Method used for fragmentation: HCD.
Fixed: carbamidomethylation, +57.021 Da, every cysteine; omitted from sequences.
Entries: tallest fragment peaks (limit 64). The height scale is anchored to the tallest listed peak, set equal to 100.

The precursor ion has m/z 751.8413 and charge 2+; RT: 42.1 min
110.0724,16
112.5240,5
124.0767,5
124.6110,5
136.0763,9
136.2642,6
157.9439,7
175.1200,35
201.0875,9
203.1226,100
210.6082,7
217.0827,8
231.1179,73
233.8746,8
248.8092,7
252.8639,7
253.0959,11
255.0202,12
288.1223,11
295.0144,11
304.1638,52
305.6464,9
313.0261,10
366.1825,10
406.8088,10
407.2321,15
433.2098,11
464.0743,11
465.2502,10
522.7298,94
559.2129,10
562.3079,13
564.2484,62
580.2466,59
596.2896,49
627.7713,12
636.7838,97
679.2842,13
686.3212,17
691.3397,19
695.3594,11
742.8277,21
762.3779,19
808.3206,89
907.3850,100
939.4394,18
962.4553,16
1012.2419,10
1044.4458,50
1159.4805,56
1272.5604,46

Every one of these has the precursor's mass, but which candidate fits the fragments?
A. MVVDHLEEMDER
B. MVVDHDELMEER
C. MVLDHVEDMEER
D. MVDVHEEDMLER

The answer is MVLDHVEDMEER, option C. Per candidate, the matched b and y ions number 9 for A, 9 for B, 18 for C and 6 for D.

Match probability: 99%
Fragment ions: [(203.1226, "a2"), (907.3850, "y7"), (636.7838, "y10^2"), (522.7298, "y8^2"), (808.3206, "y6"), (231.1179, "b2"), (564.2484, "y4"), (580.2466, "y9^2"), (1159.4805, "y9"), (304.1638, "y2"), (1044.4458, "y8"), (596.2896, "b5"), (1272.5604, "y10"), (175.1200, "y1"), (742.8277, "prec-18^2"), (939.4394, "b8"), (686.3212, "y11^2"), (110.0724, "immonium H"), (679.2842, "y5"), (627.7713, "y10-18^2"), (433.2098, "y3"), (253.0959, "int(DH)"), (695.3594, "b6"), (465.2502, "int(VLDH)"), (366.1825, "int(LDH)")]